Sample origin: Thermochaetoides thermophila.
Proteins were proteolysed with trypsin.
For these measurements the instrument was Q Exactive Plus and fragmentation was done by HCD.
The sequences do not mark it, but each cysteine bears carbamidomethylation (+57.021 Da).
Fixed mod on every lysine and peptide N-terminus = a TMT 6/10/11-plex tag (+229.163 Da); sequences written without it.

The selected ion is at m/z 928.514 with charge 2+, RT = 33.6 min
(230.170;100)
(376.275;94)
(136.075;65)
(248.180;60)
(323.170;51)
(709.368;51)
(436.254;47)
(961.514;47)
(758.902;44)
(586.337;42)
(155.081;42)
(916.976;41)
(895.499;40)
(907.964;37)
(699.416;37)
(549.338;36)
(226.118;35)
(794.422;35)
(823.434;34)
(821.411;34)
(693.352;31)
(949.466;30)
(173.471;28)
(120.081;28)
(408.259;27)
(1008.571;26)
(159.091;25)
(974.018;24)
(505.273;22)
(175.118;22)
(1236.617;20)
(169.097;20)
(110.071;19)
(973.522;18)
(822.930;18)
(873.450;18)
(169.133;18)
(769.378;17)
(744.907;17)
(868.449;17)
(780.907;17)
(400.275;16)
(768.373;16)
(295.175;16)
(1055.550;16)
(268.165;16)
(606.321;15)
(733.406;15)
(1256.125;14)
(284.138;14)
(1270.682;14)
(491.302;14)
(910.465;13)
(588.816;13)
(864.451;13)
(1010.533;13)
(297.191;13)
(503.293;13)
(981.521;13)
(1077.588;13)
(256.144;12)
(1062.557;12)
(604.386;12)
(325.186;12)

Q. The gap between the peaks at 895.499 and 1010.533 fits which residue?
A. Gap of 115.034 observed, consistent with residue mass 115.027 for aspartate (D).

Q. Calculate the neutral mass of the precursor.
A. Evaluating 2 × (m/z − 1.00728) gives 1855.013 Da.

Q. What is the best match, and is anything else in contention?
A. GLAN(+0.98)FLDYGAIDK (prob. 98%)

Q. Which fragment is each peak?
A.
- 120.081: Imm-F
- 136.075: Imm-Y
- 230.170: tag ion
- 376.275: y1
- 400.275: b2
- 491.302: y2
- 586.337: b4
- 604.386: y3
- 693.352: y10++
- 733.406: b5
- 895.499: y6
- 961.514: b7
- 1010.533: y7
- 1270.682: y9

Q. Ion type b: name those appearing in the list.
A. b2, b4, b5 and b7.

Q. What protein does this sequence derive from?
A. Elongation factor Tu (CTHT_0065730, G0SGB5, Chaetomium thermophilum), residues 82 to 94.